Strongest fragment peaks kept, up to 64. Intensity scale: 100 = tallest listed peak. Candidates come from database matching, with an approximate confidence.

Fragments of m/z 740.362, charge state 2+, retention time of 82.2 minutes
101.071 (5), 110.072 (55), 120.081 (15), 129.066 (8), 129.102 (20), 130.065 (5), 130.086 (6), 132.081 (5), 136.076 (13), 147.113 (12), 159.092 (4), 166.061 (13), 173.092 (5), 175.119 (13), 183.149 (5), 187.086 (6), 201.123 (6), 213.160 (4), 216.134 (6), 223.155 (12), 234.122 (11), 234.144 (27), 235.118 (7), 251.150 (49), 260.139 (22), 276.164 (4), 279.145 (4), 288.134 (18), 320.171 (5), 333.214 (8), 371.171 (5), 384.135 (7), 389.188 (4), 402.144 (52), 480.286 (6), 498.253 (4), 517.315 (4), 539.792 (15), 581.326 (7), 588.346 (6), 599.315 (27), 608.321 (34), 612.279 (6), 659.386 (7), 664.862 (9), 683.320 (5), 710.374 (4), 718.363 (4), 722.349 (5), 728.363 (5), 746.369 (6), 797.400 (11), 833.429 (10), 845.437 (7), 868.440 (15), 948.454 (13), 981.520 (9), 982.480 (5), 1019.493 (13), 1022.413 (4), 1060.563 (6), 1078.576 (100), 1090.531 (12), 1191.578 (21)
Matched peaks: 110.072 [Imm-H] | 120.081 [Imm-F] | 129.102 [y1-H2O] | 130.086 [y1-NH3] | 147.113 [y1] | 216.134 [y2-H2O] | 223.155 [internal LH-CO] | 234.144 [y2] | 235.118 [internal HP] | 251.150 [internal LH] | 333.214 [y3] | 384.135 [b3-H2O] | 402.144 [b3] | 480.286 [y4] | 498.253 [internal PLASE] | 539.792 [y10++] | 581.326 [y5] | 599.315 [y11-H2O++] | 608.321 [y11++] | 612.279 [b5] | 664.862 [y12++] | 683.320 [b6] | 710.374 [y6] | 797.400 [y7] | 868.440 [y8] | 981.520 [y9] | 1060.563 [y10-H2O] | 1078.576 [y10]
Putative peptide: C[Trioxidation]LHPLASETFVSK (prob. 0.90)
Modifications: trioxidation on C1
Intensity explained: 65%
Precursor neutral mass: 1478.709 Da
Order not fixed by the main ion series: none

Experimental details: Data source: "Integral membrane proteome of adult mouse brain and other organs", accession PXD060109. In terms of species, the sample is from Mus musculus. Digestion protease: trypsin.